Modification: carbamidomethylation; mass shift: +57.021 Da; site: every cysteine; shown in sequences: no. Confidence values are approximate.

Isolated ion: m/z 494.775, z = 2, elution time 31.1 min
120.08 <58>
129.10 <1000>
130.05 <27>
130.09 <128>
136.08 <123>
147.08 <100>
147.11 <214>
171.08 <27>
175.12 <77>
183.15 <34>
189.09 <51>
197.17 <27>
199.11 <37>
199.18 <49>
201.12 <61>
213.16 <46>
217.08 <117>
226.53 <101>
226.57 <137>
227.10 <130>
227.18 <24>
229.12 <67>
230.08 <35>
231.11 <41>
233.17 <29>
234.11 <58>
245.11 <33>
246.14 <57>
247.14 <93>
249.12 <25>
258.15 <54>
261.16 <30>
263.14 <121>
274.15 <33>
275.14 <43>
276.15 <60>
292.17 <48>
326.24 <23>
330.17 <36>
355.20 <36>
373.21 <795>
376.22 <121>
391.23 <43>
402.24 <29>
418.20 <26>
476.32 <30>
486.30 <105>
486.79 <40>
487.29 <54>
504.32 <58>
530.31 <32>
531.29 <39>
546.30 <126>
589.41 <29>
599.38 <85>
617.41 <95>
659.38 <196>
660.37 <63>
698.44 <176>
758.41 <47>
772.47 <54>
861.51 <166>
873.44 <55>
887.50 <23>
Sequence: TDILNERK
Match confidence: probable
Also possible: none
Calculated monoisotopic mass: 987.5349 Da
Share of listed intensity explained: 33%
Bond coverage: 5 of 7
From protein: Nucleotide sugar dehydrogenase (Ferpe_0090, H9U9Q9)
Location: 312-319
Measured neutral mass: 987.535 Da
Stretches of unproven order: N5-R7
What each peak is: 147.11 [y1], 546.30 [y4], 659.38 [y5], 772.47 [y6], 887.50 [y7], 217.08 [b2], 330.17 [b3], 129.10 [y1-H2O], 130.09 [y1-NH3], 189.09 [a2]

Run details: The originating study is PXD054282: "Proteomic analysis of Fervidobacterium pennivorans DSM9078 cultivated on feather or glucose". Taxon: Fervidobacterium pennivorans DSM 9078. The sample: strain: DSM 9078; genome: CP003260. The digesting enzyme was trypsin. Mass spectrometer used: Orbitrap Exploris 480.